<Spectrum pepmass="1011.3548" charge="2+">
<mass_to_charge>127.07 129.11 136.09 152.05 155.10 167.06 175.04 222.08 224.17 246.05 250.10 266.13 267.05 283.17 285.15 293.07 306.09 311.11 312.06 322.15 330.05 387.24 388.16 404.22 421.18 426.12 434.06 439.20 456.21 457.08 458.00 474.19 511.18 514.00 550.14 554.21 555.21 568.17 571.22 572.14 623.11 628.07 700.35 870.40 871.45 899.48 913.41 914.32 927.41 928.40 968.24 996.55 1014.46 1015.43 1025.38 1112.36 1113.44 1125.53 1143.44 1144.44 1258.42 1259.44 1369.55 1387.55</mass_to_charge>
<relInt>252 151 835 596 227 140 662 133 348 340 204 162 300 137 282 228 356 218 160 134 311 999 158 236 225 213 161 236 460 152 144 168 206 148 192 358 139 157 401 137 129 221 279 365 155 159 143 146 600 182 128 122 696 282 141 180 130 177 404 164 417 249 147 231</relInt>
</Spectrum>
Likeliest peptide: GPS(ph)SQEDESGGLEDS(ph)PDR (confidence 75%); alternatively GPSS(ph)QEDESGGLEDS(ph)PDR (confidence 25%)
Source protein: Band 4.1-like protein 1 (Epb41l1, Q9Z2H5)
Protein positions: 663-680
Taxon: Mus musculus
Measured neutral mass: 2020.695 Da
Fragment assignments, assuming the first: y_1 (175.04), y_3 (387.24), y_4 (554.21), y_8 (968.24), y_9 (1025.38), y_10 (1112.36), b_2 (155.10), b_3 (322.15), y_4-H3PO4 (456.21), y_5-H3PO4 (571.22), y_6-H3PO4 (700.35), y_8-H3PO4 (870.40), y_9-H3PO4 (927.41), y_10-H3PO4 (1014.46), y_11-H3PO4 (1143.44), y_12-H3PO4 (1258.42), y_13-H3PO4 (1387.55), b_3-H3PO4 (224.17), b_4-H3PO4 (311.11), b_5-H3PO4 (439.20), b_6-H3PO4 (568.17), b_9-H3PO4 (899.48), a_2 (127.07), y_3 13C (388.16), y_4-H3PO4 13C (457.08), y_4 13C (555.21), y_5-H3PO4 13C (572.14), y_8-H3PO4 13C (871.45), y_9-H3PO4 13C (928.40), y_10-H3PO4 13C (1015.43), y_10 13C (1113.44), y_11-H3PO4 13C (1144.44), y_12-H3PO4 13C (1259.44)

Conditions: The sample was prepared from Mus musculus. Instrument used: Orbitrap Fusion Lumos. The fragment scans are low resolution (about ±0.5 m/z).